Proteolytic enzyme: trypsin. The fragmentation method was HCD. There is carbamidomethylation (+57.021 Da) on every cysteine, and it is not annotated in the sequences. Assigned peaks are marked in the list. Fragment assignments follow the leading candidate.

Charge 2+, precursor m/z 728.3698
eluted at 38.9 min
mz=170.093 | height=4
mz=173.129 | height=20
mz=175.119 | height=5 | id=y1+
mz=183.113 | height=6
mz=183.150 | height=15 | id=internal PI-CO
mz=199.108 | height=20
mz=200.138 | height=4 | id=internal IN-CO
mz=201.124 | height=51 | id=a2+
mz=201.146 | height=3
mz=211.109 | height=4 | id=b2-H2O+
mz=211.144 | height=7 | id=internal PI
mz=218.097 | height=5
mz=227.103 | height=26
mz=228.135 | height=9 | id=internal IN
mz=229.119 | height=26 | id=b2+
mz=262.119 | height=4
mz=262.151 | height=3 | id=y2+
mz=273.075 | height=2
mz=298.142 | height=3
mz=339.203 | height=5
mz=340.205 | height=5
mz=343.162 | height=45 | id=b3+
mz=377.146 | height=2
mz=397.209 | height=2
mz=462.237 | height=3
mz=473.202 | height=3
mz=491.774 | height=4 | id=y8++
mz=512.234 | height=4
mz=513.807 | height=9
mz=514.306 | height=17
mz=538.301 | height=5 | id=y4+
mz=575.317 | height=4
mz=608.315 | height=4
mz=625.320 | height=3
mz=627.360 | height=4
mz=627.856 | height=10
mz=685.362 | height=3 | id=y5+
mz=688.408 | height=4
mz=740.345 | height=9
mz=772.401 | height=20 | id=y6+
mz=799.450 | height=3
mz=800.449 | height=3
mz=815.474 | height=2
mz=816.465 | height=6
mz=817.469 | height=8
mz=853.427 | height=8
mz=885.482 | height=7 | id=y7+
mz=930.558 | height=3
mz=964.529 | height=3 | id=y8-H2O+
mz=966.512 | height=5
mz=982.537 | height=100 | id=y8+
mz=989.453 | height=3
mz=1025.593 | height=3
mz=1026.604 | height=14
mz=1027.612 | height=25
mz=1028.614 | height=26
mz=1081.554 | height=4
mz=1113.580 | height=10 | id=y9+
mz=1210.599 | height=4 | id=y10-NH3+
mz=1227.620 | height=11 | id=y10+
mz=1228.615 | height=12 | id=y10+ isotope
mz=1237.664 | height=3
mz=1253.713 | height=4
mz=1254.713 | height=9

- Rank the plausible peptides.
  DINMPISFYISR
Est. probability: 0.99

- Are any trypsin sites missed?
  Missed sites: 0.

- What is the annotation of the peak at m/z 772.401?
  Ion: y6+. m/z: 772.401. Corresponds to the last 6 residues (SFYISR), charge 1+.

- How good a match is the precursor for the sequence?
  m/z calculated: 728.3687. Resulting error: +1.6 ppm.